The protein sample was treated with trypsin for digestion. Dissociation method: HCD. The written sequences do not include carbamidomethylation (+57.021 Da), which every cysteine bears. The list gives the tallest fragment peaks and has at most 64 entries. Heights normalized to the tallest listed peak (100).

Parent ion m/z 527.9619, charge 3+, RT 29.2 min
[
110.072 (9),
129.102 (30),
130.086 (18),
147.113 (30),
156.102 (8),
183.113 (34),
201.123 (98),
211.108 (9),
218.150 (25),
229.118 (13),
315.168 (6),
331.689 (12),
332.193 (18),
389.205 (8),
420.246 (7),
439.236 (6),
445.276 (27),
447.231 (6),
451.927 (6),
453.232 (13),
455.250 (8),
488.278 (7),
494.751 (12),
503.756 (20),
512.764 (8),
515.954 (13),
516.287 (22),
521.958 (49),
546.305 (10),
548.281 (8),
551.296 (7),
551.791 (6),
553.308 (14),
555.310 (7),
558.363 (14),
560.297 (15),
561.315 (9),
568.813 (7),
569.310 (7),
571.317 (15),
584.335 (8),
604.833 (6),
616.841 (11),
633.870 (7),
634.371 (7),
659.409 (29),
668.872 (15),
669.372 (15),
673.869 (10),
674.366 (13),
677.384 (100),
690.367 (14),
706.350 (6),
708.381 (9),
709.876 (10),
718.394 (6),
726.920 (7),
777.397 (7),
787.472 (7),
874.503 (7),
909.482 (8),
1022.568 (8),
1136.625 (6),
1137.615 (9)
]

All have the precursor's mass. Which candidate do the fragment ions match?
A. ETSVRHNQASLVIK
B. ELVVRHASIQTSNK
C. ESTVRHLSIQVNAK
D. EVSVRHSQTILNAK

D - EVSVRHSQTILNAK. Looking at matched b and y ions, we get 3 for A, 7 for B, 5 for C and 19 for D.

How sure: 99%
Peak annotations:
mz,ion
110.072,Imm-H
129.102,y1-H2O
130.086,y1-NH3
147.113,y1
201.123,a2
211.108,b2-H2O
218.150,y2
229.118,b2
315.168,y3-NH3
332.193,y3
389.205,b7-H2O++
445.276,y4
451.927,y12+++
453.232,b8-H2O++
503.756,b9-H2O++
512.764,b9++
521.958,parent-H2O+++
553.308,b5-H2O
558.363,y5
560.297,b10-H2O++
569.310,b10++
571.317,b5
584.335,y10++
616.841,b11-H2O++
633.870,y11++
634.371,y11++ isotope
659.409,y6
668.872,y12-NH3++
669.372,y12-NH3++ isotope
673.869,b12-H2O++
674.366,b12-NH3++
677.384,y12++
690.367,b6-H2O
708.381,b6
709.876,b13-NH3++
718.394,b13++
726.920,y13++
777.397,b7-H2O
787.472,y7
874.503,y8
1137.615,b10